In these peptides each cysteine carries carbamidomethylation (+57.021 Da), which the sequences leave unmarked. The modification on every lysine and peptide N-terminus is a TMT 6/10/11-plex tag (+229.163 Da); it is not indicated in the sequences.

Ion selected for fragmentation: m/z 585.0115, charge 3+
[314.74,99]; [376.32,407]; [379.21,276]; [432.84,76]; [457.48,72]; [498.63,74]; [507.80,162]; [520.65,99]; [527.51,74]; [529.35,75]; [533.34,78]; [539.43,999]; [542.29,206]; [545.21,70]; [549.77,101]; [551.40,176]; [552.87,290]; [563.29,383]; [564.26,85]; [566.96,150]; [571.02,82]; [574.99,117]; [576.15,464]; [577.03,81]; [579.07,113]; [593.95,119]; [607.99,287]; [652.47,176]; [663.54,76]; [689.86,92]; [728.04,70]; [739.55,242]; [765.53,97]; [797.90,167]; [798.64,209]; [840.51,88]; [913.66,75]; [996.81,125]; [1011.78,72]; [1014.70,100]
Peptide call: IREEGVTSLYK - confident
Modifications: only the fixed ones | Elemental formula: C73[13C]8H135N17[15N]2O23 | Error: -3.5 ppm | Share of listed intensity explained: 57% | Species: Mus musculus | Observed mass: 1752.013 Da | Peptide ends: one end was not made by the enzyme
Explained peaks:
ion	m/z
b3^2	314.74
y1	376.32
b4^2	379.21
b6^2	457.48
b7^2	507.80
y2	539.43
b8^2	551.40
y8^2	563.29
parent-H2O^3	579.07
b9^2	607.99
y3	652.47
b10^2	689.86
y4	739.55
y5	840.51
b6	913.66
y7	996.81
b7	1014.70

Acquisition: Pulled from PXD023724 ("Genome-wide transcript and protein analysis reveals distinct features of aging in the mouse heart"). Biological source: Mus musculus. Recorded for this sample: strain: Diversity Outbred; material: heart; mixed in run: 10 mice of ages 6, 12 and 18 months, both sexes. Digestion was done with trypsin. Data were collected with CID fragmentation on Orbitrap Fusion. Expect fragment mass errors of up to 0.5 m/z.